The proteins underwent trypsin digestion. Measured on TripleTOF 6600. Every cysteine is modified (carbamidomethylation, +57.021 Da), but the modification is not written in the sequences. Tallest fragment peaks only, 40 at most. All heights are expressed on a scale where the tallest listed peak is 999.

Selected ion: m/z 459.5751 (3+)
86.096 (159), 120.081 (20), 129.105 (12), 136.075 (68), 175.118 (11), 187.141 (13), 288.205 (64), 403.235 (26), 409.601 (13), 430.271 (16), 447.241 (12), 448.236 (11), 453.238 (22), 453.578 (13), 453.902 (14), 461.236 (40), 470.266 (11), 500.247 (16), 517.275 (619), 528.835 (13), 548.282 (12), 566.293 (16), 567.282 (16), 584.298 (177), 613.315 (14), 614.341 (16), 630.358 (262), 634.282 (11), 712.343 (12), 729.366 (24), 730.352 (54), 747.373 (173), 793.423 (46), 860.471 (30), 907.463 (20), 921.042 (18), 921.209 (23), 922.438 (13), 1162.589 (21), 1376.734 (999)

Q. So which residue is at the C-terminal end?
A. Arginine, written R.

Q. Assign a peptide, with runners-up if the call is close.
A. ITSPANYLNDLR (firm)

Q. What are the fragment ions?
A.
* 86.096 = Imm-L/I
* 136.075 = Imm-Y
* 175.118 = y1
* 187.141 = a2
* 288.205 = y2
* 403.235 = y3
* 453.578 = parent-H2O^3
* 453.902 = parent-NH3^3
* 470.266 = b5
* 500.247 = y4-NH3
* 517.275 = y4
* 566.293 = b6-H2O
* 567.282 = b6-NH3
* 584.298 = b6
* 630.358 = y5
* 729.366 = b7-H2O
* 730.352 = b7-NH3
* 747.373 = b7
* 793.423 = y6
* 907.463 = y7
* 1162.589 = y10

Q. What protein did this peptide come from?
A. Glycine--tRNA ligase beta subunit (glyS, A0AAE2Q0H3), residues 195 to 206.

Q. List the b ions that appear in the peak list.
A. b5, b6 and b7.

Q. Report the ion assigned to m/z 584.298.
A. The m/z 584.298 peak is b6, meaning the first 6 residues (ITSPAN), charge 1+.

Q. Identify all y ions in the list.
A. y1, y2, y3, y4, y5, y6, y7 and y10.